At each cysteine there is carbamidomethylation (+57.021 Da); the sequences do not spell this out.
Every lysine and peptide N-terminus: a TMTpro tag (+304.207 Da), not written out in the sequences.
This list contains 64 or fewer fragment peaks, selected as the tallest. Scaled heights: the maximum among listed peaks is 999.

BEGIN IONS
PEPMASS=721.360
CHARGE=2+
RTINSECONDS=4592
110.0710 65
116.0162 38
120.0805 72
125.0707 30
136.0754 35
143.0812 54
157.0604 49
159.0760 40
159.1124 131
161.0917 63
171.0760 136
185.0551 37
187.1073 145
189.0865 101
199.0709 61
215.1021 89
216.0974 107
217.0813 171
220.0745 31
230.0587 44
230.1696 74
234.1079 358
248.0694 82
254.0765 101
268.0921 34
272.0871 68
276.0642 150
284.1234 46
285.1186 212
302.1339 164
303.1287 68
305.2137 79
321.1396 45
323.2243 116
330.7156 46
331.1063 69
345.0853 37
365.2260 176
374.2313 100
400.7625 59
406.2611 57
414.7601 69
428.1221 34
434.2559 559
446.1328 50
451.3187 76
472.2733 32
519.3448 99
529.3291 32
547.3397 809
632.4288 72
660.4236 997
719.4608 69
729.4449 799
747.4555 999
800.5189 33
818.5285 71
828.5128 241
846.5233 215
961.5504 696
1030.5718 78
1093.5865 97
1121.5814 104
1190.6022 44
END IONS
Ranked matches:
1. EILSVDCSTN (confidence 99%)
PTMs: only the fixed ones; Molecular formula: C53[13C]7H101N13[15N]2O23S; Calculated monoisotopic mass: 1440.7091 Da; Matched intensity: 80%; Source protein: Clusterin (CLU, P10909); Position in protein: 307-316; Precursor neutral mass: 1440.705 Da; Cleavage: one end was not made by the enzyme
Matched peaks: {"internal SV-CO": 159.1124, "internal ST-CO": 161.0917, "internal ST-H2O": 171.0760, "internal SV": 187.1073, "internal ST": 189.0865, "internal VD": 215.1021, "y2-H2O": 216.0974, "y2-NH3": 217.0813, "internal CS-CO": 220.0745, "internal CS-H2O": 230.0587, "y2": 234.1079, "internal CS": 248.0694, "internal DC": 276.0642, "internal SVD-H2O": 284.1234, "internal SVD": 302.1339, "y3-H2O": 303.1287, "whole tag": 305.2137, "y3": 321.1396, "a1": 406.2611, "b1": 434.2559, "a2": 519.3448, "b2-H2O": 529.3291, "b2": 547.3397, "a3": 632.4288, "b3": 660.4236, "a4": 719.4608, "b4-H2O": 729.4449, "b4": 747.4555, "a5": 818.5285, "b5-H2O": 828.5128, "b5": 846.5233, "b6": 961.5504, "a7": 1093.5865, "b7": 1121.5814, "b8-H2O": 1190.6022}

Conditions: The sample under study is from Homo sapiens. The protease here was trypsin. Fragmentation by HCD; spectra measured on Orbitrap Exploris 480.